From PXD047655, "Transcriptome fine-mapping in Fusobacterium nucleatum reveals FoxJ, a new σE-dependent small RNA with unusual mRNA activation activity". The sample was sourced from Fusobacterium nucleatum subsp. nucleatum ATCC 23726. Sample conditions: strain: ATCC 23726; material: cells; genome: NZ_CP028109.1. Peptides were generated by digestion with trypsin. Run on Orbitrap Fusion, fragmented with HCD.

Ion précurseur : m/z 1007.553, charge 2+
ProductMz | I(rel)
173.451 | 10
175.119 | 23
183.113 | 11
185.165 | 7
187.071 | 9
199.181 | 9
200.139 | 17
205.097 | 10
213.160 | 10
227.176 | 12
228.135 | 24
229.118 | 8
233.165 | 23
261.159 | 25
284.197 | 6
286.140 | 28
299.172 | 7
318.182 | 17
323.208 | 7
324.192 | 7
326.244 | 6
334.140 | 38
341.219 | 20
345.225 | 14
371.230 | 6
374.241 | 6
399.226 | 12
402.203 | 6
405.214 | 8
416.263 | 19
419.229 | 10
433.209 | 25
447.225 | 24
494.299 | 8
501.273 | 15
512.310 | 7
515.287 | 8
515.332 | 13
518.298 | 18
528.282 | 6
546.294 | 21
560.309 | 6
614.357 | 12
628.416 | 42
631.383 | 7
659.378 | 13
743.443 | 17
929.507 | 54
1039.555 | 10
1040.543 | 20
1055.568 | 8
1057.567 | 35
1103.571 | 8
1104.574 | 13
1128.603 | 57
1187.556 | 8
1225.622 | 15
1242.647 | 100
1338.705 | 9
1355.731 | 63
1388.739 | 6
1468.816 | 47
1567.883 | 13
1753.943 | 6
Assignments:
175.12 y1
345.23 y3
416.26 y4
515.33 y5
628.42 y6
743.44 y7
929.51 y9
1057.57 y10
1128.60 y11
1242.65 y12
1355.73 y13
1468.82 y14
1567.88 y15
1753.94 y17
261.16 b2
318.18 b3
447.23 b4
546.29 b5
659.38 b6
1039.56 y10-H2O
1040.54 y10-NH3
1225.62 y12-NH3
1338.71 y13-NH3
528.28 b5-H2O
233.17 a2
419.23 a4
518.30 a5
631.38 a6
185.17 int. VL-CO
187.07 int. GE
199.18 int. LL-CO
200.14 int. LN-CO
205.10 int. FG
213.16 int. VL
227.18 int. LL
228.14 int. LN
229.12 int. EV
284.20 int. IVA
286.14 int. GEV
299.17 int. LNA
326.24 int. VLL
334.14 int. FGE
341.22 int. LLN
399.23 int. GEVL
433.21 int. FGEV
Sequence: IFGEVLLNAQGEDIVAGIR - 99%
Modifications: none | Formula: C90H148N24O28 | Bonds covered: 15 of 18 | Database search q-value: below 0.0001 | Taxon: Fusobacterium nucleatum | Residues whose order the peaks leave open: I1-F2, G11-E12, G17-I18